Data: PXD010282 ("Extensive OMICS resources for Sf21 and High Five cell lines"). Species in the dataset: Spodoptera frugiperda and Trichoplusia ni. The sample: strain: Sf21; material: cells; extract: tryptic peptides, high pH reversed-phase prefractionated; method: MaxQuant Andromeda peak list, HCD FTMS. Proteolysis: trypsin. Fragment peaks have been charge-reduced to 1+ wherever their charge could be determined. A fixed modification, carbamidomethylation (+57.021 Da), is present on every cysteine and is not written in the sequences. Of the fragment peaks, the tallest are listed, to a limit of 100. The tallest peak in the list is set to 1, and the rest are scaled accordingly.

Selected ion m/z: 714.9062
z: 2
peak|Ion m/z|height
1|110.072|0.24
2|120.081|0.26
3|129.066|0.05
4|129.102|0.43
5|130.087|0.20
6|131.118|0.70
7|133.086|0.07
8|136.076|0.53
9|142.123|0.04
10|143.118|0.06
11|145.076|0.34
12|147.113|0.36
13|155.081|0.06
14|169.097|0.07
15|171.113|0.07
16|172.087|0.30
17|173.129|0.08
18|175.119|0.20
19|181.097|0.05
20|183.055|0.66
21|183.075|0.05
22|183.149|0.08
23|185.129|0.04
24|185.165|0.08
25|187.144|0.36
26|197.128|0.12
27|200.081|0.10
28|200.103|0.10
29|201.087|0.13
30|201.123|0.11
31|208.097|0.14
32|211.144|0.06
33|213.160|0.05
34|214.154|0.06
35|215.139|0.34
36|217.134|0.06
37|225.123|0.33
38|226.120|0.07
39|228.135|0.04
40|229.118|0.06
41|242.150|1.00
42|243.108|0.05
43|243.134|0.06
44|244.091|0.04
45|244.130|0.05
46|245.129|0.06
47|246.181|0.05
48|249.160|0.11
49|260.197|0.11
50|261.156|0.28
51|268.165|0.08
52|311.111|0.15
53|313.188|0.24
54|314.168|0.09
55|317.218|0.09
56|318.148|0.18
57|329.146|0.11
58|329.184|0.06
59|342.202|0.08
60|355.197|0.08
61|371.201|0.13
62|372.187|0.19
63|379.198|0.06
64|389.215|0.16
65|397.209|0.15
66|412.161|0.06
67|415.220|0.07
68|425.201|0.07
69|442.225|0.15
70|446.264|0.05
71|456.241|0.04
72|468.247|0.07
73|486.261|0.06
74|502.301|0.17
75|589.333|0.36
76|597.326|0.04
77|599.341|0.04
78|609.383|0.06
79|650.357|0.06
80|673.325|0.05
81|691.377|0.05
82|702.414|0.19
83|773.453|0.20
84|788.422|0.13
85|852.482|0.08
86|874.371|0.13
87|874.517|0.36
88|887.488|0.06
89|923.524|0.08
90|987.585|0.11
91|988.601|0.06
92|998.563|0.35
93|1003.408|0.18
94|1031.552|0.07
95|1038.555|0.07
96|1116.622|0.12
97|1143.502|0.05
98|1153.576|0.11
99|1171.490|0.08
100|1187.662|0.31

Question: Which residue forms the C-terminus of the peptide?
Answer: Lysine [K].

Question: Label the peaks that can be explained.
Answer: 129.102 y1-H2O, 130.087 y1-NH3, 147.113 y1, 214.154 a2, 225.123 b2-NH3, 242.150 b2, 244.130 y2-NH3, 261.156 y2, 313.188 b3, 329.146 QAE internal, 329.184 SLQ internal, 371.201 y3-H2O, 372.187 y3-NH3, 389.215 y3, 415.220 AEIT internal, 425.201 b4-NH3, 442.225 b4, 502.301 y4, 589.333 y5, 702.414 y6, 773.453 y7, 987.585 y9, 1116.622 y10, 1187.662 y11

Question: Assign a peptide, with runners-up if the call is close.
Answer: LQAEITALSLQNK
Probability correct: 99%